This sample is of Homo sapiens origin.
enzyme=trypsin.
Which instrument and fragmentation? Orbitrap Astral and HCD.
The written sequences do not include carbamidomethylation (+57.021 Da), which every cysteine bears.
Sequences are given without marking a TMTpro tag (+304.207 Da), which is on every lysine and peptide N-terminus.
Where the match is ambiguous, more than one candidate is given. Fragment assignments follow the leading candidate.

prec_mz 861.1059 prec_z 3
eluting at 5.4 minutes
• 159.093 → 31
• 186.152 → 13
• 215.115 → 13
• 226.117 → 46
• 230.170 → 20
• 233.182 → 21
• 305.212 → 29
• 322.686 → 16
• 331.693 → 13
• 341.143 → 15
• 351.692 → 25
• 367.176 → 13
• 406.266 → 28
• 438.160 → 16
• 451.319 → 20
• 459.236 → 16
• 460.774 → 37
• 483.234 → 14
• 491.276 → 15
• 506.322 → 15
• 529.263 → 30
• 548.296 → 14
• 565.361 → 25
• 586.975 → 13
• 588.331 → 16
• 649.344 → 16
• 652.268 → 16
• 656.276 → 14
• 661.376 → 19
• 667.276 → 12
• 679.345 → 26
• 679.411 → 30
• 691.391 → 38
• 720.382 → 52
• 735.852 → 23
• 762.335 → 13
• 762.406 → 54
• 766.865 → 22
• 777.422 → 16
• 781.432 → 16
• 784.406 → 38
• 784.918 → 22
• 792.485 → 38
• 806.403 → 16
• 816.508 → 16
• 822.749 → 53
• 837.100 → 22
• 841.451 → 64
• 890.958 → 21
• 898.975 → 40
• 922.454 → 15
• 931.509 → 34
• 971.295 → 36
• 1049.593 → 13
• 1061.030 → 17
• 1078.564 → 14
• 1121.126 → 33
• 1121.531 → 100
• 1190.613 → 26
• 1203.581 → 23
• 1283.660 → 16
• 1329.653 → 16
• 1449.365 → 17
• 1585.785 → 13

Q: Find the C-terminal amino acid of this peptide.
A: The residue is lysine (K).

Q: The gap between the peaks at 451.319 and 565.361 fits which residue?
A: They sit 114.042 apart, and that matches asparagine (N) (residue mass 114.043).

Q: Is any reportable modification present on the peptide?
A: No modifications to list.

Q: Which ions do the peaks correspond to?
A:
  159.09 Imm-W
  305.21 tag ion
  331.69 y3-NH3++
  341.14 DPQ internal
  451.32 y1+
  460.77 y5++
  548.30 b3+
  565.36 y2+
  649.34 b4+
  679.41 y3+
  720.38 b5+
  792.49 y4+
  922.45 y13-H2O++
  1049.59 y6+
  1121.53 b9+

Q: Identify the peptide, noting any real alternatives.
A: GGETAQSADPQWEQLNNK (99%)

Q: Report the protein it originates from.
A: Heparin cofactor 2 (SERPIND1, P05546), residues 31 to 48.

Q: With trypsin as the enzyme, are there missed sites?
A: Zero.